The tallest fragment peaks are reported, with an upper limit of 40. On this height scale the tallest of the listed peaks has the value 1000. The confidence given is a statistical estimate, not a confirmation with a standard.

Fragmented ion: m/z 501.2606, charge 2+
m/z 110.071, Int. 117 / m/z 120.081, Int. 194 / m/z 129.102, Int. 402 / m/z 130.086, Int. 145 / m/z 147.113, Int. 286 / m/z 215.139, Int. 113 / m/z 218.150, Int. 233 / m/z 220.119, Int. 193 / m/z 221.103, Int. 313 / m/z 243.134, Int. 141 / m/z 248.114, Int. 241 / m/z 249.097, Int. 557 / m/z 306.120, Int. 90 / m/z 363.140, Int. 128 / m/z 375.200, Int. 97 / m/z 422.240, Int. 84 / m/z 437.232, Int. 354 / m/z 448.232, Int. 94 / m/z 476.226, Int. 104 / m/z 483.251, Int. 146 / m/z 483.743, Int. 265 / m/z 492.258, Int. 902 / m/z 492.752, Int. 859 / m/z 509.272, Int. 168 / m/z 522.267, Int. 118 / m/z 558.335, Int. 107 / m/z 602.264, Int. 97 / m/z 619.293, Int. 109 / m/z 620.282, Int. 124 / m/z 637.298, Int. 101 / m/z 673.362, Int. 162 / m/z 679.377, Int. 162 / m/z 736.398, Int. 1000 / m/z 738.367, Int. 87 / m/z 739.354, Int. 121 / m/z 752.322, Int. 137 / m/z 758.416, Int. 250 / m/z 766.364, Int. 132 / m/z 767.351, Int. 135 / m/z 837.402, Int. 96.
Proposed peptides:
1) QHGGLSGFAK: secure, 99%
PTMs: none; Elemental formula: C44H68N14O13; Calculated mass: 1000.5090 Da; Mass error: -2.4 ppm; Bonds covered: 8 of 9; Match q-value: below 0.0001; Observed mass: 1000.507 Da; Order not shown by the fragments: G4-L5
Fragment annotation: y1 (147.11); y2 (218.15); y4 (422.24); y5 (509.27); y7 (679.38); y8 (736.40); y9++ (437.23); b7 (637.30); y1-H2O (129.10); y1-NH3 (130.09); b2-H2O (248.11); b2-NH3 (249.10); b3-NH3 (306.12); b4-NH3 (363.14); b5-NH3 (476.23); b7-H2O (619.29); b7-NH3 (620.28); b8-H2O (766.36); b8-NH3 (767.35); b9-H2O (837.40); prec-H2O++ (492.26); prec-NH3++ (492.75); imm H (110.07); imm F (120.08)

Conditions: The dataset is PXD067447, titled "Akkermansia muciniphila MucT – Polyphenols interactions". The sample was taken from Akkermansia muciniphila ATCC BAA-835. Experimental condition: strain: MucT (ATCC BAA-835); material: cells; medium: basal medium; treatment: vehicle control; time: 12 h. The proteins were cleaved with trypsin. MS instrument: Orbitrap Exploris 480 | fragmentation: HCD.